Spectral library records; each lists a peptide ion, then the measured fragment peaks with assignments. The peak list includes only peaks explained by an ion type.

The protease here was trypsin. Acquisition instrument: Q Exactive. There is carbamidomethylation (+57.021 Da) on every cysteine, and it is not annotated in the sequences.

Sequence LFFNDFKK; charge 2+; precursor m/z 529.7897
120.082 100 immonium F
129.103 49 y1-H2O
130.087 12 y1-NH3
147.113 14 y1
233.165 27 a2
261.159 4 b2
275.208 5 y2
377.146 18 int(FND)
422.277 5 y3
651.349 5 y5
798.420 10 y6
945.479 3 y7
Est. probability: 0.99

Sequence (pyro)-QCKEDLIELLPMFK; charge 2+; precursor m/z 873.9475
101.072 5 immonium Q
102.056 6 immonium E
120.081 30 immonium F
129.103 100 y1-H2O
130.087 16 y1-NH3
147.114 20 y1
201.106 14 int(PM-CO)
215.140 5 int(IE-CO)
225.124 5 int(IE-H2O)
227.176 5 int(LI)
229.101 31 int(PM)
240.134 4 int(KE-H2O)
243.133 15 int(IE)
258.146 5 int(KE)
272.072 3 b2
276.171 6 y2-H2O
294.181 47 y2
356.218 7 int(LIE)
376.170 15 int(PMF)
425.222 7 y3
511.196 12 b4-H2O
522.277 94 y4
529.210 20 b4
635.365 5 y5
644.231 33 b5
739.312 4 b6-H2O
757.320 12 b6
877.483 7 y7
990.568 6 y8
999.441 6 b8
Est. probability: 0.99

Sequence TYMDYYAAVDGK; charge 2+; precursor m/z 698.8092
104.053 5 immonium M
129.103 11 y1-H2O
130.086 5 y1-NH3
136.076 38 immonium Y
143.118 1 int(AV-CO)
147.113 6 y1
171.113 1 int(AV)
186.124 2 y2-H2O
204.135 13 y2
207.113 2 int(YA-CO)
235.107 4 int(YA)
237.123 100 a2
242.149 1 int(AAV)
247.074 6 int(MD)
247.109 1 b2-H2O
251.102 1 int(DY-CO)
265.119 18 b2
279.098 4 int(DY)
301.149 2 y3-H2O
306.145 5 int(YAA)
319.161 17 y3
327.133 2 int(YY)
398.170 3 int(YYA)
410.138 6 int(YMD)
418.230 8 y4
442.160 7 int(DYY)
489.266 8 y5
513.199 3 int(DYYA)
560.303 7 y6
723.365 6 y7
886.432 3 y8
1132.506 3 y10
Est. probability: 0.99

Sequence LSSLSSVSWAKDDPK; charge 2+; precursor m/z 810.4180
101.108 2 immonium K
129.103 32 y1-H2O
130.086 9 y1-NH3
147.077 3 int(SS-CO)
147.113 21 y1
157.061 3 int(SS-H2O)
159.091 6 immonium W
159.112 2 int(SV-CO)
173.128 25 a2
175.071 3 int(SS)
183.113 14 b2-H2O
187.107 2 int(SV)
200.139 8 int(AK)
201.123 22 b2
226.156 14 y2-H2O
244.166 100 y2
246.123 3 int(SW-CO)
270.144 55 b3-H2O
274.118 7 int(SW)
288.155 12 b3
345.154 4 int(SWA)
359.155 12 int(KDD)
361.170 4 int(SSVS)
430.194 14 int(AKDD)
474.219 5 y4
602.312 7 y5
673.350 9 y6
859.426 4 y7
946.457 18 y8
1219.592 20 y11
Est. probability: 0.99